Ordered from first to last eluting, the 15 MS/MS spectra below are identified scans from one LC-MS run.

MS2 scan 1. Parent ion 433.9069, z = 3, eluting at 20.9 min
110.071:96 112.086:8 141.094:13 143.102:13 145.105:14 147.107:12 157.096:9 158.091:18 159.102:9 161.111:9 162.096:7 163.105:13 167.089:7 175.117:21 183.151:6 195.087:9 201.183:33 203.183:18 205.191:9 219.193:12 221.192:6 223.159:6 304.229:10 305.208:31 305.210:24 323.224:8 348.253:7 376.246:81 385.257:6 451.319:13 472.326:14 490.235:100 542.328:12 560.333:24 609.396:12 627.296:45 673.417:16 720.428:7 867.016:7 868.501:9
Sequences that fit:
* (+304.21)-APSIHGGSGGR, confident
Mods: an iTRAQ 8-plex tag on the N-terminus; Monoisotopic mass: 1298.6998 Da; Cleavages seen: 5 of 10; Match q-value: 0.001
Labelled peaks: 490.235 -> y6, 110.071 -> imm. H, 376.246 -> b1, 627.296 -> y7, 305.210 -> whole tag, 560.333 -> b3, 175.117 -> y1, 158.091 -> y1-NH3, 673.417 -> b4, 542.328 -> b3-H2O, 195.087 -> internal HG, 112.086 -> imm. R-NH3, 348.253 -> a1

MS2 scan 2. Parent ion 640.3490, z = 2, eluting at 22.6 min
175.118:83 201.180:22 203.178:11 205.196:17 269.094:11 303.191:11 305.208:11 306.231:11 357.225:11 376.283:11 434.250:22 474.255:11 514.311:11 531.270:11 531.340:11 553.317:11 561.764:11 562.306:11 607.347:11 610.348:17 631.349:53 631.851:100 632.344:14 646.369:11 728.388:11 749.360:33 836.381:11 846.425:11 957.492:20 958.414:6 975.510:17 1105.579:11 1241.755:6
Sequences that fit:
* (+304.21)-EAEDSLRR, confident
Mods: an iTRAQ 8-plex tag on the N-terminus; Monoisotopic mass: 1278.6835 Da; Cleavages seen: 5 of 7; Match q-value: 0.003
Labelled peaks: 175.118 -> y1, 631.349 -> prec-H2O++, 749.360 -> b4, 434.250 -> b1, 357.225 -> internal SLR, 514.311 -> y4-NH3, 531.340 -> y4, 646.369 -> y5, 836.381 -> b5, 1105.579 -> b7

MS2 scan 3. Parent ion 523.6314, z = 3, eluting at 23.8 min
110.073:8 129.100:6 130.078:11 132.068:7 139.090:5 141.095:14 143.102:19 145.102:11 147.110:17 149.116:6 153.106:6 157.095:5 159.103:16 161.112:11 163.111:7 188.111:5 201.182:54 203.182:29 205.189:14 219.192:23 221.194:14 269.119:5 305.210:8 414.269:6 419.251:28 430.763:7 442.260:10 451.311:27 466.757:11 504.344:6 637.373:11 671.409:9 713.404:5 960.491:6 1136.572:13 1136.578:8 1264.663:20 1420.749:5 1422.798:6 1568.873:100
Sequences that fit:
* (+304.21)-NLREDGEK(+304.21), probable
Mods: an iTRAQ 8-plex tag on the N-terminus and an iTRAQ 8-plex tag on K8; Monoisotopic mass: 1567.8779 Da; Cleavages seen: 3 of 7; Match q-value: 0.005
Labelled peaks: 419.251 -> b1, 451.311 -> y1, 466.757 -> b5++, 637.373 -> y3, 671.409 -> b3-NH3, 504.344 -> a2

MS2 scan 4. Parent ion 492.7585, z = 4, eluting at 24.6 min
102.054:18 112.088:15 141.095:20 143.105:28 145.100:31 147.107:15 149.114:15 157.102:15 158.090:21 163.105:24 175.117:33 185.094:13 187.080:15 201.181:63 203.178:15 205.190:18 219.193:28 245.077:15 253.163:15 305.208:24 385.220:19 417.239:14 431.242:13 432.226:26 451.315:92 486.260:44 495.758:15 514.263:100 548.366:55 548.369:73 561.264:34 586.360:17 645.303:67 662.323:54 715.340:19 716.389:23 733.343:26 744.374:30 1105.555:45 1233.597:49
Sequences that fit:
* (+304.21)-RAAEEEDEADPK(+304.21), probable
Mods: an iTRAQ 8-plex tag on the N-terminus and an iTRAQ 8-plex tag on K12; Monoisotopic mass: 1967.0057 Da; Cleavages seen: 5 of 11; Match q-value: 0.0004
Labelled peaks: 451.315 -> y1, 548.369 -> y2, 1105.555 -> b7, 102.054 -> imm. E, 586.360 -> b3-NH3, 495.758 -> b6++, 431.242 -> b5++

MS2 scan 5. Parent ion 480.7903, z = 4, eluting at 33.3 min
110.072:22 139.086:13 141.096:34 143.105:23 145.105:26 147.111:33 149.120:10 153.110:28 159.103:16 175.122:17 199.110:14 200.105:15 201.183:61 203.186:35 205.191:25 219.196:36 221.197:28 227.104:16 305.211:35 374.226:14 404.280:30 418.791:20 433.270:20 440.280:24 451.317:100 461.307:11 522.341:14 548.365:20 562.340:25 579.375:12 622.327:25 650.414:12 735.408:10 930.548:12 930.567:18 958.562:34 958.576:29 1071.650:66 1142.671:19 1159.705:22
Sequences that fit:
* (+304.21)-LRPESALAQAQK(+304.21), confident
Mods: an iTRAQ 8-plex tag on the N-terminus and an iTRAQ 8-plex tag on K12; Monoisotopic mass: 1919.1414 Da; Cleavages seen: 6 of 11; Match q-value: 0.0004
Labelled peaks: 451.317 -> y1, 1071.650 -> b7, 305.211 -> whole tag, 958.562 -> b6, 562.340 -> y2-NH3, 1142.671 -> b8, 930.567 -> a6, 650.414 -> y3, 579.375 -> y2, 735.408 -> b11++

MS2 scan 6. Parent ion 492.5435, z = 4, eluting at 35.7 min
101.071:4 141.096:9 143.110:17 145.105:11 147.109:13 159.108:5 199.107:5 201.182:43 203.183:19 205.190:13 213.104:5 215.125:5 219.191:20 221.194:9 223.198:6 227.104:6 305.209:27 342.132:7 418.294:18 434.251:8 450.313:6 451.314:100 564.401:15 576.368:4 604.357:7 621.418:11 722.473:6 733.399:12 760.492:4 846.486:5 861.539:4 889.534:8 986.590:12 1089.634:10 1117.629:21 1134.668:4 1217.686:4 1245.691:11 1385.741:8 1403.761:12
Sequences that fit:
* (+304.21)-ISVREPMQTGIK(+304.21), confident
Mods: an iTRAQ 8-plex tag on the N-terminus and an iTRAQ 8-plex tag on K12; Monoisotopic mass: 1966.1495 Da; Cleavages seen: 9 of 11; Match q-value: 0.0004
Labelled peaks: 451.314 -> y1, 305.209 -> whole tag, 1117.629 -> b7, 418.294 -> b1, 564.401 -> y2, 986.590 -> b6, 1403.761 -> b10, 1245.691 -> b8, 621.418 -> y3, 1089.634 -> a7, 889.534 -> b5, 1385.741 -> b10-H2O, 227.104 -> internal EP, 722.473 -> y4, 199.107 -> internal EP-CO, 861.539 -> a5, 760.492 -> b4, 101.071 -> imm. Q, 1217.686 -> a8

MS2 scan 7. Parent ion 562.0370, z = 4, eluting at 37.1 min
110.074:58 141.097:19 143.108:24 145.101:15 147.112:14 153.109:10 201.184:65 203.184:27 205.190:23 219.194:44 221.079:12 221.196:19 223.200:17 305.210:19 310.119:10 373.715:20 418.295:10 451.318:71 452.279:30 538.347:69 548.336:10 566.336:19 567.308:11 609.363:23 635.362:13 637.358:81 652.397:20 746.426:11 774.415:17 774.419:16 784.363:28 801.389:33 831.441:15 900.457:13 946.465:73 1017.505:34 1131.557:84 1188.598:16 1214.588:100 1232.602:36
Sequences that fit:
* (+304.21)-FNAHGDANTIVC(+45.99)NSK(+304.21), confident
Mods: an iTRAQ 8-plex tag on the N-terminus, methylthio (MMTS) blocking on C12 and an iTRAQ 8-plex tag on K15; Monoisotopic mass: 2244.1241 Da; Cleavages seen: 13 of 14; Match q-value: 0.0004
Labelled peaks: 1214.588 -> b9-H2O, 1131.557 -> b8, 637.358 -> b3, 946.465 -> b6, 451.318 -> y1, 538.347 -> y2, 110.074 -> imm. H, 1232.602 -> b9, 1017.505 -> b7, 801.389 -> y4, 452.279 -> b1, 784.363 -> y4-NH3, 609.363 -> a3, 652.397 -> y3, 305.210 -> whole tag, 774.419 -> b4, 831.441 -> b5, 635.362 -> y3-NH3, 900.457 -> y5, 746.426 -> a4

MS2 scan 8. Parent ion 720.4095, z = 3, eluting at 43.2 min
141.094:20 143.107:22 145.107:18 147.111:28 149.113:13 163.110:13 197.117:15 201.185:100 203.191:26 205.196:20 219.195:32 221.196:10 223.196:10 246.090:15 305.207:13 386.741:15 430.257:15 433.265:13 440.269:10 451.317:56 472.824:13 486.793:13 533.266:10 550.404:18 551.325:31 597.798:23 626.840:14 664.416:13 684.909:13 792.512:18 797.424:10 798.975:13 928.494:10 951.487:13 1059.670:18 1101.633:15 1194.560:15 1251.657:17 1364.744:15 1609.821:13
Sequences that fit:
* (+304.21)-QLREYQELMNVK(+304.21), probable
Mods: an iTRAQ 8-plex tag on the N-terminus and an iTRAQ 8-plex tag on K12; Monoisotopic mass: 2158.2030 Da; Cleavages seen: 5 of 11; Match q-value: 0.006
Labelled peaks: 451.317 -> y1, 1251.657 -> b7, 1364.744 -> b8, 433.265 -> b1, 1609.821 -> b10

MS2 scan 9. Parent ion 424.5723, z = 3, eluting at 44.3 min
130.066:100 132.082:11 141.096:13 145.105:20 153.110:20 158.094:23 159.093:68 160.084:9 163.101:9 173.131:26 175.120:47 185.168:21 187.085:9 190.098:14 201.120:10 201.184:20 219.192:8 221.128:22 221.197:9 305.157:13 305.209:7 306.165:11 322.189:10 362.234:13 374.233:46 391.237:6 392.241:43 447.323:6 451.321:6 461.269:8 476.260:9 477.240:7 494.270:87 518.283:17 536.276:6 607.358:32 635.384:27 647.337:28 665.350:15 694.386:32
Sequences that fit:
* (+304.21)-SWSLATFR, confident
Mods: an iTRAQ 8-plex tag on the N-terminus; Monoisotopic mass: 1270.6977 Da; Cleavages seen: 6 of 7; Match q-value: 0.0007
Labelled peaks: 494.270 -> y4, 159.093 -> imm. W, 175.120 -> y1, 392.241 -> b1, 607.358 -> y5, 694.386 -> y6, 647.337 -> b3-H2O, 158.094 -> y1-NH3, 665.350 -> b3, 305.157 -> y2-NH3, 322.189 -> y2, 476.260 -> y4-H2O, 477.240 -> y4-NH3, 305.209 -> whole tag

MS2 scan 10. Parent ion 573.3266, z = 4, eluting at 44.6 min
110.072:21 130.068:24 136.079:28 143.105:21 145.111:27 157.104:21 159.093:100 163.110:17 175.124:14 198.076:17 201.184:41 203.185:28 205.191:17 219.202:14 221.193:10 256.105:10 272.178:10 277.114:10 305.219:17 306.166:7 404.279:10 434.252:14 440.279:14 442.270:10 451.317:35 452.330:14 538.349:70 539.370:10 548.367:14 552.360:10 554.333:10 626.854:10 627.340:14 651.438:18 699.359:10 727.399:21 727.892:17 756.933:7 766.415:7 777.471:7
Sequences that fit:
* (+304.21)-AM(+15.99)SRPILYSNWLSK(+304.21), probable
Mods: an iTRAQ 8-plex tag on the N-terminus, oxidation on M2 and an iTRAQ 8-plex tag on K14; Monoisotopic mass: 2289.2765 Da; Cleavages seen: 6 of 13; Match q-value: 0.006
Labelled peaks: 159.093 -> imm. W, 538.349 -> y2, 451.317 -> y1, 727.399 -> b10++, 651.438 -> y3, 626.854 -> b8++, 766.415 -> b4

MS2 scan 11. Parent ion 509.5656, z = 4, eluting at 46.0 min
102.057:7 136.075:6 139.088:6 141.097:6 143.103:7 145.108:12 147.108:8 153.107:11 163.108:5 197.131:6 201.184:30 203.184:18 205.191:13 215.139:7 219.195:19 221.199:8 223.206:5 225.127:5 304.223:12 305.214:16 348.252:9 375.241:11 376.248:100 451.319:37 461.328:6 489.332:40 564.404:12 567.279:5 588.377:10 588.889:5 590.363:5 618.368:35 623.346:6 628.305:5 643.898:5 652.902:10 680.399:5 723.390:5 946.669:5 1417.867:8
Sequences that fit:
* (+304.21)-ALELENDRLLLK(+304.21), confident
Mods: an iTRAQ 8-plex tag on the N-terminus and an iTRAQ 8-plex tag on K12; Monoisotopic mass: 2034.2298 Da; Cleavages seen: 9 of 11; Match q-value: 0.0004
Labelled peaks: 376.248 -> b1, 489.332 -> b2, 451.319 -> y1, 618.368 -> b3, 305.214 -> whole tag, 564.404 -> y2, 652.902 -> y8++, 588.377 -> y7++, 348.252 -> a1, 1417.867 -> y9, 102.057 -> imm. E, 623.346 -> b8++, 946.669 -> y5, 643.898 -> y8-H2O++

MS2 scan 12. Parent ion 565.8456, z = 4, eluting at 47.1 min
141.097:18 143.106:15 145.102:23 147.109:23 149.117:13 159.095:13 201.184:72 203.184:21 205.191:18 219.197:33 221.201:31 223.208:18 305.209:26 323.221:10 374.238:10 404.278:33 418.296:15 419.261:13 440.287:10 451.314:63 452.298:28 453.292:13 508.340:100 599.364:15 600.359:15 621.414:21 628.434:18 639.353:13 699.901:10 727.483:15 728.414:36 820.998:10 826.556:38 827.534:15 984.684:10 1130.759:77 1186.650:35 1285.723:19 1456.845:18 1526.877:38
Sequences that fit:
* (+304.21)-SQEGRPVQVIGALIGK(+304.21), confident
Mods: an iTRAQ 8-plex tag on the N-terminus and an iTRAQ 8-plex tag on K16; Monoisotopic mass: 2259.3524 Da; Cleavages seen: 8 of 15; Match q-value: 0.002
Labelled peaks: 508.340 -> y2, 451.314 -> y1, 1526.877 -> b12, 728.414 -> b11++, 1186.650 -> b8, 621.414 -> y3, 1285.723 -> b9, 440.287 -> internal VQVI, 699.901 -> b10++

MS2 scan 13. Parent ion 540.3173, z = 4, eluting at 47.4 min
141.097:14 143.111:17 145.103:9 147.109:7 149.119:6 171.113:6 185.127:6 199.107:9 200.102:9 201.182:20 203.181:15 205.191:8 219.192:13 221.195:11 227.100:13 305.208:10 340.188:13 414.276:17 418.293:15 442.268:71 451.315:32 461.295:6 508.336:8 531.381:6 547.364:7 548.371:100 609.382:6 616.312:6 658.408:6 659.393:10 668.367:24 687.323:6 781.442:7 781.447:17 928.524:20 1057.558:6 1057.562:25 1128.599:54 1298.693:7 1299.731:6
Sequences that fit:
* (+304.21)-HPELFEALGIAQPK(+304.21), confident
Mods: an iTRAQ 8-plex tag on the N-terminus and an iTRAQ 8-plex tag on K14; Monoisotopic mass: 2157.2407 Da; Cleavages seen: 9 of 13; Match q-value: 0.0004
Labelled peaks: 548.371 -> y2, 442.268 -> b1, 1128.599 -> b7, 451.315 -> y1, 1057.562 -> b6, 668.367 -> b3, 928.524 -> b5, 414.276 -> a1, 781.447 -> b4, 340.188 -> internal PEL, 659.393 -> y3-NH3, 200.102 -> internal AQ, 1298.693 -> b9, 171.113 -> internal LG, 185.127 -> internal AL

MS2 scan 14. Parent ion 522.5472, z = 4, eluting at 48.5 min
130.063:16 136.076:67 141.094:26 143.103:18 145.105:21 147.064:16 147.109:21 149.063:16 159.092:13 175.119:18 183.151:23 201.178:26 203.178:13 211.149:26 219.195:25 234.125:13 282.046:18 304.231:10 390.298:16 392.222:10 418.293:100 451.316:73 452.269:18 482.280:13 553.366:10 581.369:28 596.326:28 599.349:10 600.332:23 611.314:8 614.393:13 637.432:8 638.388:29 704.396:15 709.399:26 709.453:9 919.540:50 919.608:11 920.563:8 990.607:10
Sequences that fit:
* (+304.21)-LYGPTNFAPIINHVAR, confident
Mods: an iTRAQ 8-plex tag on the N-terminus; Monoisotopic mass: 2086.1630 Da; Cleavages seen: 8 of 15; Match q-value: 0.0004
Labelled peaks: 418.293 -> b1, 136.076 -> imm. Y, 919.540 -> y8, 638.388 -> b3, 581.369 -> b2, 596.326 -> y5, 709.399 -> y6, 175.119 -> y1, 390.298 -> a1, 482.280 -> y4, 553.366 -> a2

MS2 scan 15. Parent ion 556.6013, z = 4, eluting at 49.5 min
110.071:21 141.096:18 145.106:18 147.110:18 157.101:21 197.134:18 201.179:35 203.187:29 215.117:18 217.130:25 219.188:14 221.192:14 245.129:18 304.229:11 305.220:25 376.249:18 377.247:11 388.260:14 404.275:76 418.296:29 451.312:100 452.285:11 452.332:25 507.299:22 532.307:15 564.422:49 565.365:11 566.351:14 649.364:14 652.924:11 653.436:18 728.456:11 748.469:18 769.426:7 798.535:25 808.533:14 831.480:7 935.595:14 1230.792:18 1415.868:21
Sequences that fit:
* (+304.21)-VPLALHPVVGQPFLK(+304.21), probable
Mods: an iTRAQ 8-plex tag on the N-terminus and an iTRAQ 8-plex tag on K15; Monoisotopic mass: 2222.3765 Da; Cleavages seen: 6 of 14; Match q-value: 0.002
Labelled peaks: 451.312 -> y1, 404.275 -> b1, 798.535 -> b5, 110.071 -> imm. H, 1415.868 -> b11, 1230.792 -> b9, 935.595 -> b6, 808.533 -> y4

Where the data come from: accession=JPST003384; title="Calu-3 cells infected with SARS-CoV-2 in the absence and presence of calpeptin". Sample from Homo sapiens. Conditions of this sample: strain: Calu-3; material: cells. The peptides come from proteins digested with trypsin. Recorded on TripleTOF 5600.